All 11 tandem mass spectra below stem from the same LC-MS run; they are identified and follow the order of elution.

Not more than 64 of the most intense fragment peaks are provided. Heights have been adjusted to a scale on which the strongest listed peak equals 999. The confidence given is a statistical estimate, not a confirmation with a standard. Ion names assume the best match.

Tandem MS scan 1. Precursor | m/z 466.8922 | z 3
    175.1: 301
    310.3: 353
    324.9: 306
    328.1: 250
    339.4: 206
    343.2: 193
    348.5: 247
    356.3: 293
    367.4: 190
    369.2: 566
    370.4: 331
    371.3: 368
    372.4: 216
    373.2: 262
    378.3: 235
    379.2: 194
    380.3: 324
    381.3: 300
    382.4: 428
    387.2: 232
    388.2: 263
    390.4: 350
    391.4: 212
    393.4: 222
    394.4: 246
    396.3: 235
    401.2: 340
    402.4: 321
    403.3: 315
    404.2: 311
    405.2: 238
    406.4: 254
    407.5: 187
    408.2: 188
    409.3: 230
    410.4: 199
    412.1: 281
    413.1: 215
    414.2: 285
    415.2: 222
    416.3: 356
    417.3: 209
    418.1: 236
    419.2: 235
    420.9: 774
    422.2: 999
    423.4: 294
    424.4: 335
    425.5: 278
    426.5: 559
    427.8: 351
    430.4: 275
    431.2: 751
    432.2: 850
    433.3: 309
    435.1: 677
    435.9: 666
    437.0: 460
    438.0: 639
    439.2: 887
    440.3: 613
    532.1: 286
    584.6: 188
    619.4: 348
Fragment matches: 175.1: y1; 369.2: y3; 532.1: y4; 619.4: y5; 310.3: y5++; 422.2: b3; 584.6: b9++; 394.4: a3; 423.4: b3 isotope
Putative peptide: KRHENDSYHGR
Certainty: near certain
Molecular formula: C57H87N23O19

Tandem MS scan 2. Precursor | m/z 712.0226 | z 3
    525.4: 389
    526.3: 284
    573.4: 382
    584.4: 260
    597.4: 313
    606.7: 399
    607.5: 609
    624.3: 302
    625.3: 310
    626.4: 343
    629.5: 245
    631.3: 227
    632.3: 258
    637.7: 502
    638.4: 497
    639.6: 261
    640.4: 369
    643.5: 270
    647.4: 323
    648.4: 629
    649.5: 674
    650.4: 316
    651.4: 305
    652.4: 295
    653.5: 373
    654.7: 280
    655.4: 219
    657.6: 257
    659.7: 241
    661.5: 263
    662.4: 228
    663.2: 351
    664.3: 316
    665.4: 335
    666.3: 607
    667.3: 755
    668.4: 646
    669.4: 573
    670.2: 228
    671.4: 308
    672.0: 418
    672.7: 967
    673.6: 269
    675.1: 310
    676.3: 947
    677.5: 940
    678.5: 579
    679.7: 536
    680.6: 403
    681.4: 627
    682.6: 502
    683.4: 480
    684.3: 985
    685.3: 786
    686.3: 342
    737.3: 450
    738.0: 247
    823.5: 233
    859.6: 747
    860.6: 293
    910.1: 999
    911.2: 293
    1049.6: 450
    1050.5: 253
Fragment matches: 665.4: y7; 823.5: y9; 1049.6: y11; 525.4: y11++; 859.6: y17++; 910.1: y18++; 1050.5: y11 isotope
Putative peptide: ESVTDEAKPKPESASTAATSK
Certainty: very likely
Molecular formula: C88H148N24O37

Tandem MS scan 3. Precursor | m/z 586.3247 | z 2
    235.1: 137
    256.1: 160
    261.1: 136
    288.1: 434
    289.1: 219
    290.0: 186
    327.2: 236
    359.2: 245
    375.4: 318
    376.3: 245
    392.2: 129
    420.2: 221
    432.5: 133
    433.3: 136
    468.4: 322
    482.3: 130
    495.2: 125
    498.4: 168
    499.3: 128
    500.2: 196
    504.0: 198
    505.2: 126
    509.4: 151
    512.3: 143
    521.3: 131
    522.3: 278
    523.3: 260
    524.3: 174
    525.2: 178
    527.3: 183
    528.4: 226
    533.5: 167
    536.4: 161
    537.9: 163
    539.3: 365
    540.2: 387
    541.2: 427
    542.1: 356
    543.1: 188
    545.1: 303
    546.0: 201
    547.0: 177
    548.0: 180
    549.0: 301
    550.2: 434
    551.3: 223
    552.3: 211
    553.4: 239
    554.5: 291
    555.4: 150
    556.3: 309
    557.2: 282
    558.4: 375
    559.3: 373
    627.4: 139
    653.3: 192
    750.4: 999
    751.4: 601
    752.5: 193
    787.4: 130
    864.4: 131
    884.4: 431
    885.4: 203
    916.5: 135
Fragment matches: 288.1: y2; 545.1: y4; 787.4: y6; 916.5: y7; 256.1: b2; 498.4: b4; 627.4: b5; 884.4: b7; 885.4: b7 isotope
Putative peptide: VRELEQELR
Certainty: very likely
Molecular formula: C49H86N16O17

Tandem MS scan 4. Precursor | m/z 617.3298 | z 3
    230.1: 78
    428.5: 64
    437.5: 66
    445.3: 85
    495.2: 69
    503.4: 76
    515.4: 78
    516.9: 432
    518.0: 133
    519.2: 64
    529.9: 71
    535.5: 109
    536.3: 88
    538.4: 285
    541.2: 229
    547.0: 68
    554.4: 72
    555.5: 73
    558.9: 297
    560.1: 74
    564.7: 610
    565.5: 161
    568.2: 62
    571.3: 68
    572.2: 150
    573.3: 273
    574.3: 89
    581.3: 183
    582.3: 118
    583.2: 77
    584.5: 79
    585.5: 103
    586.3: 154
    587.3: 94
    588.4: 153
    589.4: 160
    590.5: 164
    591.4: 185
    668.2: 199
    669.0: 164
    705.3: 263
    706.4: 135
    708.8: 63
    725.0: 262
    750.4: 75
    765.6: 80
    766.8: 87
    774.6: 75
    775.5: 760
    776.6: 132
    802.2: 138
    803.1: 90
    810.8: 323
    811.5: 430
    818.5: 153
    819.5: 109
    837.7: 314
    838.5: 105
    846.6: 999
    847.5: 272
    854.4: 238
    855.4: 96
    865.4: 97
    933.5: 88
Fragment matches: 705.3: y7; 818.5: y8; 933.5: y9; 668.2: y12++; 725.0: y13++; 775.5: y14++; 810.8: y15++; 541.2: y15+++; 846.6: y16++; 230.1: b3; 515.4: b6; 516.9: b10++; 573.3: b11++; 708.8: b14++; 765.6: b15++; 564.7: y16+++ or b11-H2O++; 706.4: y7 isotope
Putative peptide: SAAATLHQHDIGTLLSSK
Certainty: near certain
Molecular formula: C79H132N24O27

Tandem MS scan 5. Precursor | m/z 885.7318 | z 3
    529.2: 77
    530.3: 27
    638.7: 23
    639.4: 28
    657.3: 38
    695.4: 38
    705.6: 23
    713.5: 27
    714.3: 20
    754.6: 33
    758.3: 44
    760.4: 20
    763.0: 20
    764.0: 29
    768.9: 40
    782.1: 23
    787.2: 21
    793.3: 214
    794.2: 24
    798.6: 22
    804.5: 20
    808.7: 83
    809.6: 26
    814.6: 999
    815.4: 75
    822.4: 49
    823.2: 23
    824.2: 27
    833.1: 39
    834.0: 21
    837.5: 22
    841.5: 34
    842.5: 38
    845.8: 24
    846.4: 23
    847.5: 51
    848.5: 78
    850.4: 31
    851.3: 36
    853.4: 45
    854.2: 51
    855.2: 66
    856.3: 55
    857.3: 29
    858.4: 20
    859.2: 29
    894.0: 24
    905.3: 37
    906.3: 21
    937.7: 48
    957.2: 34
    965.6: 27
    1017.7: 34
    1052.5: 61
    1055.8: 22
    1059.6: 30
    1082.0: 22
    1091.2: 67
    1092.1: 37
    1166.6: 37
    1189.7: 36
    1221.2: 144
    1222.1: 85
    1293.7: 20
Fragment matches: 529.2: y4; 657.3: y5; 758.3: y6; 905.3: y7; 1052.5: y8; 1293.7: y10; 1221.2: y19++; 814.6: y19+++; 793.3: b13-H2O++; 808.7: y19-H2O+++ or y19-NH3+++; 530.3: y4 isotope; 906.3: y7 isotope
Putative peptide: ITPYM[+15.9949]C[+57.0215]SPC[+57.0215]HVQLFM[+15.9949]TQPQER
Certainty: near certain
Molecular formula: C113H175N31O35S4

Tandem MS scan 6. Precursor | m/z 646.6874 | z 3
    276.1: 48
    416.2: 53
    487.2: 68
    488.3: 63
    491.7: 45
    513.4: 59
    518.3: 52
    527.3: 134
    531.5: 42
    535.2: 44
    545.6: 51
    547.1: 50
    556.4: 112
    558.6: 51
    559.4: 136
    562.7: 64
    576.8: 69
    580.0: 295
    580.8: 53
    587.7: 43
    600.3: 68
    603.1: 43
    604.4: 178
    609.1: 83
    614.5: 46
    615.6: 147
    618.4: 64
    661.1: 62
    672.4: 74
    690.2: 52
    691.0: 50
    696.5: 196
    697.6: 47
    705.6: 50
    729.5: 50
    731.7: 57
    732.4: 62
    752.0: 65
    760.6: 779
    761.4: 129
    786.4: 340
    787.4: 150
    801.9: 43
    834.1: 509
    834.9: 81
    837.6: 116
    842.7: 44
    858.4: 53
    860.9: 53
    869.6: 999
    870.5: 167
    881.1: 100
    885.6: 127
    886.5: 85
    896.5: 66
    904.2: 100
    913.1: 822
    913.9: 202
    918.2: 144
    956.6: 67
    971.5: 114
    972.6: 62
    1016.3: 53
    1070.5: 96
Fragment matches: 559.4: y5; 672.4: y6; 786.4: y7; 885.6: y8; 956.6: y9; 1070.5: y10; 604.4: y11++; 661.1: y12++; 696.5: y13++; 760.6: y15++; 834.1: y16++; 556.4: y16+++; 869.6: y17++; 580.0: y17+++; 913.1: y18++; 609.1: y18+++; 547.1: b6; 618.4: b7; 491.7: b10++; 576.8: b12++; 896.5: b18++; 904.2: y18-H2O++; 600.3: b7-H2O; 787.4: y7 isotope; 886.5: y8 isotope
Putative peptide: ISAM[+15.9949]GAAIHNAVNIAEIVK
Certainty: near certain
Molecular formula: C84H144N24O26S

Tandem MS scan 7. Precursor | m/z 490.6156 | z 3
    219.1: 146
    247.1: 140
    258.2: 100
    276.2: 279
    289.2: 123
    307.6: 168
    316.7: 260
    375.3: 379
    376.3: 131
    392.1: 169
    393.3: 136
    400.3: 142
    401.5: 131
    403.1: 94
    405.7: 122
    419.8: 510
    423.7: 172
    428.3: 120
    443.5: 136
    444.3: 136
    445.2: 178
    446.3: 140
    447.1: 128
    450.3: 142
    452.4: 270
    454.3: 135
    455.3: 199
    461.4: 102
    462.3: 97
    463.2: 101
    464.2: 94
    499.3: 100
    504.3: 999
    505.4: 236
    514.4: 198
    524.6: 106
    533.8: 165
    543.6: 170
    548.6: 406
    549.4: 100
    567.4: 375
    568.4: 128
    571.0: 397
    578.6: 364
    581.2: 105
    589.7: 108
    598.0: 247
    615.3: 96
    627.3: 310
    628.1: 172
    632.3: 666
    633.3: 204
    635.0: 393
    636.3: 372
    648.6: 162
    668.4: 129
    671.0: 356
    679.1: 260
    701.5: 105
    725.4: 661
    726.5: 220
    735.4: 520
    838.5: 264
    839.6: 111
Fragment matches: 276.2: y2; 375.3: y3; 504.3: y4; 632.3: y5; 452.4: y8++; 567.4: b6; 668.4: b7; 725.4: b8; 838.5: b9; 419.8: b9++; 548.6: b11++; 598.0: b12++; 648.6: b13++; 258.2: y2-H2O; 615.3: y5-NH3; 376.3: y3 isotope; 505.4: y4 isotope; 568.4: b6 isotope; 633.3: y5 isotope; 726.5: b8 isotope; 839.6: b9 isotope
Putative peptide: APLSVVTGLQEVTR
Certainty: near certain
Molecular formula: C64H112N18O21

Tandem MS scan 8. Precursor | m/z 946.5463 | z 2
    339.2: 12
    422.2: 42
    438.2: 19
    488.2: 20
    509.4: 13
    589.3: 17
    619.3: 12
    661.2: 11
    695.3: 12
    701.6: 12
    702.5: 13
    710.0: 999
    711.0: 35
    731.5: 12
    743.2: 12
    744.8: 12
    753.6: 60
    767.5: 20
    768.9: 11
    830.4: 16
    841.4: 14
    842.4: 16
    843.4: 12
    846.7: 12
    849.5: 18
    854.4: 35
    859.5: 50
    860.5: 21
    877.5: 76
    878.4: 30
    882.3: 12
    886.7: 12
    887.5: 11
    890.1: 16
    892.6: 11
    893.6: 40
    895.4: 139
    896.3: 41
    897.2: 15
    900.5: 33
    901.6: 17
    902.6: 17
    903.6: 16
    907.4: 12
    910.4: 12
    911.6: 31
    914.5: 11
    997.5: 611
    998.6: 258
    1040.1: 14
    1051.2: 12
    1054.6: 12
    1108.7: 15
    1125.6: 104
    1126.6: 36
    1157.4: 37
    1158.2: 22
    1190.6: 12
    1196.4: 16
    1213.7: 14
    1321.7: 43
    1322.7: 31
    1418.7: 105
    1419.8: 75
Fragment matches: 900.5: y8; 997.5: y9; 1125.6: y10; 1321.7: y12; 1418.7: y13; 710.0: y13++; 753.6: y14++; 895.4: b9; 877.5: b9-H2O; 896.3: b9 isotope; 901.6: y8 isotope; 998.6: y9 isotope; 1126.6: y10 isotope; 1322.7: y12 isotope; 1419.8: y13 isotope
Putative peptide: VTVSSPPVQPPTLLTSLR
Certainty: near certain
Molecular formula: C85H146N22O26

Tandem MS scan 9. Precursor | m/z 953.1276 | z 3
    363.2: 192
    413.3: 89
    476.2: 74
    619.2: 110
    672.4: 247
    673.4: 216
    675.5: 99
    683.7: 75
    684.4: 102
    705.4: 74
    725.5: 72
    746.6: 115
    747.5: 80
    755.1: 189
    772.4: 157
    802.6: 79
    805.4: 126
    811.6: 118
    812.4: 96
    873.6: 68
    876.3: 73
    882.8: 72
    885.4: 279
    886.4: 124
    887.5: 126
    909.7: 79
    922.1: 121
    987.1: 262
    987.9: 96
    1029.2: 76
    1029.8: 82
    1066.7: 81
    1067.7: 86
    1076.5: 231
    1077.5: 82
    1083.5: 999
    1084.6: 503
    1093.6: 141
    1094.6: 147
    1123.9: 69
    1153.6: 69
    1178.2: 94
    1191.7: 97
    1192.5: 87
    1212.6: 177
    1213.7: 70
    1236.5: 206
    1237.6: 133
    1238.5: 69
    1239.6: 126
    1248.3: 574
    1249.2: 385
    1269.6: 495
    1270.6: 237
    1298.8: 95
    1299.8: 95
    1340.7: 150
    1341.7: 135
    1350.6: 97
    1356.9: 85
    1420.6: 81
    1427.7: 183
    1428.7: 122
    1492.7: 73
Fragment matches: 363.2: y3; 476.2: y4; 672.4: y6; 1076.5: y9; 1236.5: y10; 1420.6: y12; 746.6: y13++; 987.1: y18++; 1123.9: y20++; 725.5: b6; 885.4: b7; 1153.6: b10; 683.7: b12++; 755.1: b14++; 811.6: b15++; 1029.2: b18++; 1093.6: b19++; 1191.7: b21++; 1248.3: b22++; 1298.8: b23++; 802.6: b15-H2O++; 886.4: b7 isotope; 1077.5: y9 isotope; 1237.6: y10 isotope
Putative peptide: HLLTFLC[+57.0215]PGNNVAALC[+57.0215]DC[+57.0215]EPVITDK
Certainty: near certain
Molecular formula: C123H197N33O39S3

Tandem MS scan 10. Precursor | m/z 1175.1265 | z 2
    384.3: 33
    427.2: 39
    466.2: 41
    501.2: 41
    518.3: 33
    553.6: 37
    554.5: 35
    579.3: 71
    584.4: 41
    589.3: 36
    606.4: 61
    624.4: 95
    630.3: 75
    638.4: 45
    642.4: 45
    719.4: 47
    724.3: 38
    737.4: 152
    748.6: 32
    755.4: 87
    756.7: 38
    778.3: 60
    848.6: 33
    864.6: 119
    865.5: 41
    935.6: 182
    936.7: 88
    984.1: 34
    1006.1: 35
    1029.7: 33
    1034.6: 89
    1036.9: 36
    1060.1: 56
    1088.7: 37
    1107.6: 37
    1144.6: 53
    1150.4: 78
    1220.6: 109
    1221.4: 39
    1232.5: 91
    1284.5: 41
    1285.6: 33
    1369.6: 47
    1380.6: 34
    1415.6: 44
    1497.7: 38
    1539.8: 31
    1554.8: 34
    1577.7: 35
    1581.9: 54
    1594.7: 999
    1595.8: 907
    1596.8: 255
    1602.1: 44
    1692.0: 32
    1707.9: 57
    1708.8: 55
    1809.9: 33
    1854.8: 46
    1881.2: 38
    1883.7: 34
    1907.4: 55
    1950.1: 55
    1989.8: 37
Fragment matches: 630.3: y5; 864.6: y7; 935.6: y8; 1034.6: y9; 1220.6: y11; 1497.7: y13; 1594.7: y14; 1707.9: y15; 984.1: y18++; 642.4: b7; 755.4: b8; 1577.7: y14-NH3; 1060.1: y20-H2O++; 624.4: b7-H2O; 737.4: b8-H2O; 1554.8: b16-H2O; 865.5: y7 isotope; 936.7: y8 isotope; 1221.4: y11 isotope; 1595.8: y14 isotope; 1708.8: y15 isotope
Putative peptide: IVGLSATLPNYADVASFLQVDR
Certainty: very likely
Molecular formula: C106H169N27O33

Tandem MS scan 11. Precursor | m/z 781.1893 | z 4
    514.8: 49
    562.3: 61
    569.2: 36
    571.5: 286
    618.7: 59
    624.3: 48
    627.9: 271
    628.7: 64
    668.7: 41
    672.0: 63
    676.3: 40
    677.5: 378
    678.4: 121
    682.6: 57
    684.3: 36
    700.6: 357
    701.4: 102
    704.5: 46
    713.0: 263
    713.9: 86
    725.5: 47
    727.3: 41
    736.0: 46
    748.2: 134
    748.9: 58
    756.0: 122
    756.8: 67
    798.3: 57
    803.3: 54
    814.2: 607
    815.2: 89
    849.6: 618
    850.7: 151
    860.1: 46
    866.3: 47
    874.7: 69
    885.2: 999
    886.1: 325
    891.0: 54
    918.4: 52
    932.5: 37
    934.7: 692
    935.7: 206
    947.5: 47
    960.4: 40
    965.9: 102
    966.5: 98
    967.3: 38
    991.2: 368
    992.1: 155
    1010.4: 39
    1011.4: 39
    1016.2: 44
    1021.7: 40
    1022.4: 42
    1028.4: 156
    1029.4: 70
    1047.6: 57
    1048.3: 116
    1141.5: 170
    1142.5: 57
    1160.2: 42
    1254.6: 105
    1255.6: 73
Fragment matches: 700.6: y14++; 814.2: y16++; 849.6: y17++; 885.2: y18++; 934.7: y19++; 991.2: y20++; 1047.6: y21++; 1160.2: y23++; 965.9: y29+++; 803.3: b8; 1028.4: b10; 1141.5: b11; 1254.6: b12; 627.9: b12++; 677.5: b13++; 713.0: b14++; 748.2: b15++; 569.2: b6-H2O; 684.3: b7-H2O; 1010.4: b10-H2O; 1011.4: b10-NH3; 1029.4: b10 isotope; 1255.6: b12 isotope
Putative peptide: ILSGSEDTPQLLVAAVQGLSSLGPVSVLDKK
Certainty: very likely
Molecular formula: C138H237N35O46

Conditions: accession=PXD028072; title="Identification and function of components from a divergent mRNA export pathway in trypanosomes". The sample was prepared from Trypanosoma cruzi Dm28c. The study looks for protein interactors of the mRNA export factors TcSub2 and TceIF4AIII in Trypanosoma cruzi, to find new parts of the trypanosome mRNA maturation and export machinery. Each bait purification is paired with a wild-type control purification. Sample details: strain: Dm28c; treatment: pull-down bait TcSub2. Enzymatic digestion was performed using trypsin. Instrument | LTQ Orbitrap XL ETD. Fragment m/z values are accurate only to about 0.5.